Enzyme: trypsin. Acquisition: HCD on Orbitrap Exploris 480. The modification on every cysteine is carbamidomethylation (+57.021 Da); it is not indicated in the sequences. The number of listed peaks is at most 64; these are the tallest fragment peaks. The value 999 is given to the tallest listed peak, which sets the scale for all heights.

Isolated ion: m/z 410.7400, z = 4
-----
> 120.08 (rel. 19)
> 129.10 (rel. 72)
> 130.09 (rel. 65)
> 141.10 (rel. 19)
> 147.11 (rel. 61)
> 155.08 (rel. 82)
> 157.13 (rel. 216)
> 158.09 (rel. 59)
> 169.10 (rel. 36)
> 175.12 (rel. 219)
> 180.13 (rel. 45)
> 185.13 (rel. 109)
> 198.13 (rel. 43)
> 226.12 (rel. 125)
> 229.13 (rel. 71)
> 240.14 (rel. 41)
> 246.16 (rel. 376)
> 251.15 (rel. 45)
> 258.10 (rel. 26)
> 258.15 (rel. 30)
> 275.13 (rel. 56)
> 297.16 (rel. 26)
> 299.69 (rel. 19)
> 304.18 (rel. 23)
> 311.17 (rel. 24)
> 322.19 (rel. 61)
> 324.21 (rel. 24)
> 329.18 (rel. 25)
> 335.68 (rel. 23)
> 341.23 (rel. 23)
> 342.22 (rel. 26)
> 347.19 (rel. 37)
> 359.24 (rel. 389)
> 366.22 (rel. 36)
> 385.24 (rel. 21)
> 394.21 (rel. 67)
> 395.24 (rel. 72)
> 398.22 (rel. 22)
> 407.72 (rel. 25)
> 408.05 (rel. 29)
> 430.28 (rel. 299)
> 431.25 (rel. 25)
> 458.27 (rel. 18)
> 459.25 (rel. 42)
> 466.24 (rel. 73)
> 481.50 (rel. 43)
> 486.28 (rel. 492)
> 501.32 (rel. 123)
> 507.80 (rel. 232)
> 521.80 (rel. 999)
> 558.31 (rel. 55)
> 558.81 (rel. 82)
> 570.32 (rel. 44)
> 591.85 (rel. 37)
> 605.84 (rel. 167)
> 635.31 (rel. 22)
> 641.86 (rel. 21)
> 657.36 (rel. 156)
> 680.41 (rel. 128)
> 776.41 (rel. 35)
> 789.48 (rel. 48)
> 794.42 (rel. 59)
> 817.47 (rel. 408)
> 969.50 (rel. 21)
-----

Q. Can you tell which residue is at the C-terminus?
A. R (arginine).

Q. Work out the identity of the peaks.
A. 175.12 = y1, 246.16 = y2, 359.24 = y3, 180.13 = y3 2+, 430.28 = y4, 501.32 = y5, 299.69 = y6 2+, 185.13 = b2, 341.23 = b3, 680.41 = b6, 817.47 = b7, 486.28 = b9 2+, 521.80 = b10 2+, 570.32 = b11 2+, 605.84 = b12 2+, 158.09 = y1-NH3, 229.13 = y2-NH3, 342.22 = y3-NH3, 324.21 = b3-NH3, 157.13 = a2, 789.48 = a7, 141.10 = int(AP-CO), 155.08 = int(PG), 169.10 = int(AP), 226.12 = int(PGA), 240.14 = int(APA), 297.16 = int(GAPA), 311.17 = int(APAA), 394.21 = int(PGAPA)

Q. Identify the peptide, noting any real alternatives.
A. ALRPLEHPGAPAALAR (99%)

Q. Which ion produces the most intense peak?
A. For m/z 521.80, the assignment is b10 2+: the first 10 residues (ALRPLEHPGA), charge 2+.

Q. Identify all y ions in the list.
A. y1, y2, y3, y4, y5 and y6.